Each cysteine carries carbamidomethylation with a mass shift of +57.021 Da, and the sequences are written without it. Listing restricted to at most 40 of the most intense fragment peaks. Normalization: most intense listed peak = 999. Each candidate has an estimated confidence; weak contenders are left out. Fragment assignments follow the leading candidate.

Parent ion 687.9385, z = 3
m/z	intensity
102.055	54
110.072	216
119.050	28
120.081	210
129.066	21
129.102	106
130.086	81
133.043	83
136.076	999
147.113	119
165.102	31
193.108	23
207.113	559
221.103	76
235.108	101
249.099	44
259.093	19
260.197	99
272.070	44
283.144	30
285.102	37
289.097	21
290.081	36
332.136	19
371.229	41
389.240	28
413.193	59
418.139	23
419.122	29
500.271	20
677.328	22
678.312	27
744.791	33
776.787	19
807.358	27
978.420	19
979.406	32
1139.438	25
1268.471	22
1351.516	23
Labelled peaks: {"imm E": 102.055, "imm H": 110.072, "imm F": 120.081, "y(1)-H2O": 129.102, "y(1)-NH3": 130.086, "imm C(cam)": 133.043, "imm Y": 136.076, "y(1)": 147.113, "a(2)": 207.113, "b(2)": 235.108, "int(Q(deam)E)": 259.093, "y(2)": 260.197, "int(EC-H2O)": 272.070, "int(HM(ox))": 285.102, "int(EC)": 290.081, "y(3)-H2O": 371.229, "y(3)": 389.240, "int(FQH)": 413.193, "int(ECQ(deam))": 419.122, "y(4)-H2O": 500.271, "y(5)": 678.312, "y(12)-CH4SO++": 744.791, "y(12)++": 776.787, "y(6)": 807.358, "y(8)": 979.406, "y(9)": 1139.438, "y(10)": 1268.471, "y(11)-CH4SO": 1351.516}
Best hit: AYFQHM(ox)ECGDECQ(deam)ELK
Estimated probability: 0.95
Calculated monoisotopic mass: 2060.7914 Da; Mass error: +1.1 ppm; Cleavages seen: 10 of 15; Protein: Odorant-binding protein (Obp1f, P08937); Location: 53-68; Organism: Rattus norvegicus; Measured neutral mass: 2060.794 Da; Order not fixed by the main ion series: A1-Y2, F3-Q4, H5-M6, G9-D10, C12-Q13

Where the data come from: The origin of the sample is Rattus norvegicus. Recorded for this sample: method: nanoLC-MS/MS, data-dependent acquisition, label-free. Proteolysis was carried out with trypsin.